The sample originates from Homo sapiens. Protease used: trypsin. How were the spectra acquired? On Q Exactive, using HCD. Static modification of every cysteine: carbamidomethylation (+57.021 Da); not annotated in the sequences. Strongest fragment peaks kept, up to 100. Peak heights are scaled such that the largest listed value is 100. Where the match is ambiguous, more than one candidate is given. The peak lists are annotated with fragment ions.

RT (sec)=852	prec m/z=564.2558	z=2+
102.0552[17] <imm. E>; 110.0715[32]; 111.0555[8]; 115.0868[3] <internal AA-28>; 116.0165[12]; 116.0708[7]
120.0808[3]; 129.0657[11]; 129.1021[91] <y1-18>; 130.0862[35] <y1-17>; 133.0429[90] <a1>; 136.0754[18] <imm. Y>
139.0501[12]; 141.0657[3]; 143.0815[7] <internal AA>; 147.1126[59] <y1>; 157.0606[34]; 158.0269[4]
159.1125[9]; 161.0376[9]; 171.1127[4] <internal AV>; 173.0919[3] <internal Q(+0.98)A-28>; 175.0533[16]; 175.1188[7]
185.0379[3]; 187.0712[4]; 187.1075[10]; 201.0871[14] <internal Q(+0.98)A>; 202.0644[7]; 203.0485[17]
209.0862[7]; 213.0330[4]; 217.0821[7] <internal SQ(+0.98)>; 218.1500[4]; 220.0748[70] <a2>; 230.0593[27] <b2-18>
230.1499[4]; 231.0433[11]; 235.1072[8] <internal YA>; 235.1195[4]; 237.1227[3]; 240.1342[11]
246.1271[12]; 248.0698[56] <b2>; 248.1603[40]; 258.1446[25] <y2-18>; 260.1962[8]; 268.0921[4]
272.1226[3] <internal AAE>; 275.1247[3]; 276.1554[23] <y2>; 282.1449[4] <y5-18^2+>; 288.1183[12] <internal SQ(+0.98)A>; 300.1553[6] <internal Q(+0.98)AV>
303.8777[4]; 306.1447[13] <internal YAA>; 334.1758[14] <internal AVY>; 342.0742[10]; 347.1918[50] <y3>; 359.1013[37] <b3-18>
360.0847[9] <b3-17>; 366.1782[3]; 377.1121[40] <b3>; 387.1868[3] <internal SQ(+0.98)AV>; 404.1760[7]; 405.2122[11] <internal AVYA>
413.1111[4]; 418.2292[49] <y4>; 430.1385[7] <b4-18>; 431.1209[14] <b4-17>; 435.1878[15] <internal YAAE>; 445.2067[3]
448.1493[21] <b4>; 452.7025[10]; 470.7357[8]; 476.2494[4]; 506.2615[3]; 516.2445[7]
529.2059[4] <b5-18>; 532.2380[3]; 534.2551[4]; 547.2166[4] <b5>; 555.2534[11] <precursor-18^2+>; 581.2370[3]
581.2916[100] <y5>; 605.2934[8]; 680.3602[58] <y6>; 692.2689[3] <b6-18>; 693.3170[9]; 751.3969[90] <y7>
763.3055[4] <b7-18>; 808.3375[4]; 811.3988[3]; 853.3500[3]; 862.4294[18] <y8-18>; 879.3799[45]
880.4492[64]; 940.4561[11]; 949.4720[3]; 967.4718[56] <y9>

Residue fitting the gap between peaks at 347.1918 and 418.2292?
Subtraction gives 71.0374, which matches the residue mass of alanine (A) (71.0371).

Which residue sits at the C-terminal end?
K (lysine).

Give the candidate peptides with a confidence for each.
CSQ(+0.98)AVYAAEK
Confidence: 99%

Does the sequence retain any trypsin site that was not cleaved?
The peptide contains none.

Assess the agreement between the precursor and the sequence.
m/z calculated: 564.2555. Resulting error: +0.5 ppm.

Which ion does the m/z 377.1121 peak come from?
That peak, m/z 377.1121, is b3: the first 3 residues (CSQ), charge 1+.

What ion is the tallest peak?
The peak at m/z 581.2916 is y5: the last 5 residues (YAAEK), charge 1+.